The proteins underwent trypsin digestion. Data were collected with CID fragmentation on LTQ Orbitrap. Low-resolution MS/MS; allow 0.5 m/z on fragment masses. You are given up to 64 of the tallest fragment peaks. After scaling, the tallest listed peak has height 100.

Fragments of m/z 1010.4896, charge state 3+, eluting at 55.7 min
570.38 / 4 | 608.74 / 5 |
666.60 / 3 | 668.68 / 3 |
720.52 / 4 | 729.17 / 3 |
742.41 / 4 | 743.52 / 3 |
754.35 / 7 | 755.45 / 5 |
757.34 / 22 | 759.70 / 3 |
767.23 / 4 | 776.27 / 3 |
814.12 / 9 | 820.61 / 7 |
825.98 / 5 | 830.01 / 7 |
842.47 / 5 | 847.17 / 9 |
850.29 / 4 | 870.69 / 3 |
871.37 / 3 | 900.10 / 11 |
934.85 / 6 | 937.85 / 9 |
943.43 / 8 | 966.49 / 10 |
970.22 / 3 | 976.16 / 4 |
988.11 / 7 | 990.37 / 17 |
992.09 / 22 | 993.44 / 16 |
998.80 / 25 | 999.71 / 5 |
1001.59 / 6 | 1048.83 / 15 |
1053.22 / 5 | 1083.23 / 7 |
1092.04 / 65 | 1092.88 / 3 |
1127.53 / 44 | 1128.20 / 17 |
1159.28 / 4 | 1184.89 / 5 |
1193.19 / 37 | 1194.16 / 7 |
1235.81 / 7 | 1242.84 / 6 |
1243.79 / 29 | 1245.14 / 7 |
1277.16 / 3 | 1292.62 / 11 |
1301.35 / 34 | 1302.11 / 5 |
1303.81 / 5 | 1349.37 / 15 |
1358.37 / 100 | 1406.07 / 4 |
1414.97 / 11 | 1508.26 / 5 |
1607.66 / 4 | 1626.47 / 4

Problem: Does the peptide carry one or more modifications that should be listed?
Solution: No, none to report.

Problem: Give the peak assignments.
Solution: y15 2+ 757.34 | y16 2+ +L 814.12 | y17 2+ +I 870.69 | y19 2+ +NE 992.09 | y20 2+ +L 1048.83 | y21 2+ +S 1092.04 | y22 2+ +A 1127.53 | y23 2+ +M 1193.19 | y24 2+ +T 1243.79 | y25 2+ +D 1301.35 | y26 2+ +N 1358.37 | y27 2+ +L 1414.97 | y27 3+ 943.43 | b7 776.27 | b8 +A 847.17 | b24 2+ 1277.16 | y26-H2O 2+ 1349.37 | y26-H2O 3+ or y26-NH3 3+ 900.10

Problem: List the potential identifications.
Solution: NSLNDTMASLNEILGNINHSADEVASGSR - probable, 90%

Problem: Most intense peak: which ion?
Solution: m/z 1358.37 is labelled y26 2+, which refers to the last 26 residues (NDTMASLNEILGNINHSADEVASGSR), charge 2+.

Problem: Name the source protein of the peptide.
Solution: Methyl-accepting chemotaxis protein IV (tap_6, A0A1F2PM44, Acetobacterium wieringae), residues 726 to 754; number of other genes with the same peptide: 2.